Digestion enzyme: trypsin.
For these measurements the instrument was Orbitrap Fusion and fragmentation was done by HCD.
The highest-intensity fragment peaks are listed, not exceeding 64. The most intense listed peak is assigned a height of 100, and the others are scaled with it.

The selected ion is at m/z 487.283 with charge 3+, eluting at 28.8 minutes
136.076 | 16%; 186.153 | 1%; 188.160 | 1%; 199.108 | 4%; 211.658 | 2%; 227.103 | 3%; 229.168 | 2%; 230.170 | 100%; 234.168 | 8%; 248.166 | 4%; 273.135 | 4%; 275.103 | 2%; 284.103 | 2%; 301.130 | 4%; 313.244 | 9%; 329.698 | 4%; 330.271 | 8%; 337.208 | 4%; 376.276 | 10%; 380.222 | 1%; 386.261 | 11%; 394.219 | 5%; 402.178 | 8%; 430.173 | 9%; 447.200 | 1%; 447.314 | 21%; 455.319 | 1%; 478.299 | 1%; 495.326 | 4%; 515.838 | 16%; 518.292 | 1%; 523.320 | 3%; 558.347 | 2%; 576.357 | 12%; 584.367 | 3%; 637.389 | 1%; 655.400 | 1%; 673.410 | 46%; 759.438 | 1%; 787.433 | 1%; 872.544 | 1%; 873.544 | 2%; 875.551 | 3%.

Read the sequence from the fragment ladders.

For the precursor at m/z 487.283 in charge state 3+, the neutral mass is 1458.827 Da.

y ladder (C-terminus first), start = water + proton (19.018):
y1 376.276: +357.258 = K(+229.16)
y2 447.314: +71.038 = A
y3 576.357: +129.043 = E
y4 673.410: +97.053 = P
The last y ion falls 786.42 short of MH+, which corresponds to an unread stretch

With a proton (1.007) as the starting point, the b ladder from the N-terminus reads:
b 430.173: +429.166 = an unread stretch
b 787.433: +357.260 = K(+229.16)

These singly charged ions give only part of the sequence: <429.166>K(tmt)PEAK(tmt).

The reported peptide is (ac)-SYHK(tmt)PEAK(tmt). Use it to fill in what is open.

(ac)-SYH weighs 429.165, for the gap of 429.166.
Peptide mass: 1458.824 Da (calculated).

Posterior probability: 99%
Fragment ions:
136.076	Imm-Y
199.108	internal PE-CO
227.103	internal PE
230.170	intact tag
273.135	internal YH-CO
275.103	b2-H2O
301.130	internal YH
337.208	y4++
376.276	y1
394.219	b4++
402.178	a3
430.173	b3
447.314	y2
455.319	internal K(tmt)P
495.326	internal HK(tmt)
515.838	y5++
558.347	y3-H2O
576.357	y3
584.367	y6++
655.400	y4-H2O
673.410	y4
759.438	a4
787.433	b4